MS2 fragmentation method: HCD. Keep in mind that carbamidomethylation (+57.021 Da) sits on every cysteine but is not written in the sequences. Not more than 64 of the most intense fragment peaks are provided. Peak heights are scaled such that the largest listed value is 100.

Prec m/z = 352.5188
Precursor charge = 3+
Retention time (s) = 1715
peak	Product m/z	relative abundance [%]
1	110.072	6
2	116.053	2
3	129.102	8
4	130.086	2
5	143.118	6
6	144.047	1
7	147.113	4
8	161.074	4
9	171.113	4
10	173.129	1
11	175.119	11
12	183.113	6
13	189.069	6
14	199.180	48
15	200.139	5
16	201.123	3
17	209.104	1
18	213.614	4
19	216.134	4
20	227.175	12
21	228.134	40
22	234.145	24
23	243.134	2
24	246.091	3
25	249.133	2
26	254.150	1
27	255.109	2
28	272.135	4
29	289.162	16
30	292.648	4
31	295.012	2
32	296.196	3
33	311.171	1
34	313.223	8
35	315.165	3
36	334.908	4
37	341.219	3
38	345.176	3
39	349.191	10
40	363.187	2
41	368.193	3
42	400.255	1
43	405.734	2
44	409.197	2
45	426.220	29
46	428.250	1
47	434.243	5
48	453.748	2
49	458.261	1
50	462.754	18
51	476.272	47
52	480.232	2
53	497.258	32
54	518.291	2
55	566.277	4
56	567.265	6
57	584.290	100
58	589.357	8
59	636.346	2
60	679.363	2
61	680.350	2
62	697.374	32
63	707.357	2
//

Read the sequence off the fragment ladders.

The precursor ion (m/z 352.5188, charge 3+) has a neutral mass of 1054.535 Da.

The y series is read from the C-terminus and starts from water plus a proton (19.018):
y1 175.119: +156.101 = R
y2 289.162: +114.043 = N
y3 426.220: +137.058 = H
y4 497.258: +71.038 = A
y5 584.290: +87.032 = S
y6 697.374: +113.084 = L/I
Mass difference, last y ion to MH+: 358.17 = residues not identified by this step

b series read N-terminus first; origin at a proton (1.007):
b2 189.069: +188.062 = possibly G + M, or S + T
b3 246.091: +57.022 = G

The complement of y 697.374 lies 113.08 from b 246.091: L/I

Partial sequence: [gap 188.062]GLLSAHNR. L = Leu or Ile.

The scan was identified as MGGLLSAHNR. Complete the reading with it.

The gap of 188.062 is MG, calculated 188.062.
The whole peptide comes to 1054.534 Da, against 1054.535 measured.

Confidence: confident, 99%
Fragment ions:
- y5, 584.290
- internal-LL-CO, 199.180
- internal-GGL, 228.134
- y6, 697.374
- y4, 497.258
- y3, 426.220
- y9 2+, 462.754
- y2, 289.162
- internal-LL, 227.175
- y1, 175.119
- y6 2+, 349.191
- internal-LS-H2O, 183.113
- internal-GL-CO, 143.118
- immonium H, 110.072
- b2, 189.069
- y5-NH3, 567.265
- y8 2+, 434.243
- y5 2+, 292.648
- y2-NH3, 272.135
- y5-H2O, 566.277
- a2, 161.074
- y3 2+, 213.614
- internal-GL, 171.113
- b3, 246.091
- internal-LS, 201.123
- internal-GGLL, 341.219
- y9-H2O 2+, 453.748
- y6-NH3, 680.350
- y3-NH3, 409.197
- y6-H2O, 679.363
- y4 2+, 249.133
- y4-NH3, 480.232
- y7 2+, 405.734
- internal-AH, 209.104
- internal-LS-CO, 173.129